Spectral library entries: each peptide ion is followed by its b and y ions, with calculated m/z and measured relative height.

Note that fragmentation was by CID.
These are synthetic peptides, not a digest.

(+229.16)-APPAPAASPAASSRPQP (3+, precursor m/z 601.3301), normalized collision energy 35
301.207, 2% "b1"; 341.182, 16% "y3"; 398.260, 4% "b2";
455.741, 49% "y9^2"; 495.313, 3% "b3"; 497.283, 11% "y4";
499.257, 10% "y10^2"; 534.775, 4% "y11^2"; 566.350, 49% "b4";
570.294, 4% "y12^2"; 584.315, 19% "y5"; 618.820, 7% "y13^2";
654.339, 1% "y14^2"; 663.403, 1% "b5"; 671.347, 17% "y6";
731.404, 100% "b14^2"; 734.440, 7% "b6"; 742.384, 12% "y7";
751.392, 2% "y16^2"; 779.931, 3% "b15^2"; 805.477, 7% "b7";
813.421, 8% "y8"; 843.960, 56% "b16^2"; 892.509, 26% "b8";
910.474, 29% "y9"; 997.506, 4% "y10"

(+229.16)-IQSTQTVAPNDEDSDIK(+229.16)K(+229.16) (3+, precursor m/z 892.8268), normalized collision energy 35
343.254, 15% "b1"; 367.270, 4% "y2^2"; 376.276, 38% "y1";
423.812, 48% "y3^2"; 471.313, 18% "b2"; 481.326, 7% "y4^2";
524.842, 84% "y5^2"; 558.345, 13% "b3"; 582.355, 14% "y6^2";
646.877, 54% "y7^2"; 659.393, 18% "b4"; 704.390, 11% "y8^2";
733.534, 18% "y2"; 761.412, 13% "y9^2"; 787.451, 19% "b5";
809.938, 100% "y10^2"; 845.457, 76% "y11^2"; 846.618, 35% "y3";
945.515, 9% "y13^2"; 961.645, 6% "y4"; 987.567, 34% "b7";
1009.544, 7% "y14^2"; 1048.677, 13% "y5"; 1058.604, 55% "b8";
1060.068, 27% "y15^2"; 1103.584, 24% "y16^2"; 1151.102, 13% "b17^2";
1155.657, 4% "b9"; 1163.704, 6% "y6"; 1167.613, 19% "y17^2";
1269.700, 2% "b10"; 1292.746, 6% "y7"; 1384.727, 14% "b11";
1407.773, 2% "y8"; 1513.770, 4% "b12"; 1521.816, 1% "y9";
1618.869, 18% "y10"; 1628.797, 52% "b13"; 1689.906, 6% "y11";
1788.974, 1% "y12"; 1830.855, 12% "b15"

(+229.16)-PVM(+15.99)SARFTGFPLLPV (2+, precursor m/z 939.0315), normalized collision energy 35
538.360, 2% "y5"; 670.355, 5% "b10^2"; 718.882, 5% "b11^2";
775.424, 42% "b12^2"; 831.966, 100% "b13^2"; 880.492, 3% "b14^2";
1339.703, 7% "b10"; 1549.840, 2% "b12"; 1550.840, 1% "y14";
1662.924, 6% "b13"

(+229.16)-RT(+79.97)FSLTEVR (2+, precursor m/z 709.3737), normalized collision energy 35
274.187, 100% "y2"; 386.271, 20% "b1"; 403.230, 10% "y3";
457.739, 5% "b5^2"; 504.278, 30% "y4"; 508.262, 3% "b6^2";
516.742, 4% "y8^2"; 567.285, 5% "b2"; 572.784, 9% "b7^2";
617.362, 27% "y5"; 622.318, 12% "b8^2"; 704.394, 3% "y6";
714.354, 2% "b3"; 801.386, 5% "b4"; 851.462, 59% "y7";
914.470, 8% "b5"; 1015.518, 4% "b6"; 1032.476, 13% "y8";
1144.560, 72% "b7"; 1243.629, 22% "b8"

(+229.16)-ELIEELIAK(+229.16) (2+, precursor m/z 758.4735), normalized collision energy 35
359.213, 57% "b1"; 376.276, 69% "y1"; 447.313, 100% "y2";
472.297, 67% "b2"; 560.397, 74% "y3"; 585.381, 78% "b3";
673.481, 67% "y4"; 714.424, 73% "b4"; 802.524, 59% "y5";
843.466, 95% "b5"; 931.566, 93% "y6"; 956.550, 96% "b6";
1044.650, 50% "y7"; 1069.634, 80% "b7"; 1140.671, 48% "b8";
1157.734, 47% "y8"

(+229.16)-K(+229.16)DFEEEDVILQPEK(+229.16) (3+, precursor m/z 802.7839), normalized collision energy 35
301.689, 2% "y3^2"; 351.731, 4% "b2^2"; 376.276, 8% "y1";
489.787, 3% "b4^2"; 505.318, 3% "y2"; 554.308, 1% "b5^2";
602.371, 100% "y3"; 618.829, 3% "b6^2"; 676.343, 27% "b7^2";
702.455, 2% "b2"; 714.893, 2% "y10^2"; 725.877, 40% "b8^2";
730.430, 19% "y4"; 782.419, 59% "b9^2"; 838.961, 68% "b10^2";
843.514, 21% "y5"; 902.990, 82% "b11^2"; 956.598, 7% "y6";
1016.038, 2% "b13^2"; 1055.666, 4% "y7"; 1450.747, 3% "b8";
1563.831, 2% "b9"; 1676.915, 2% "b10"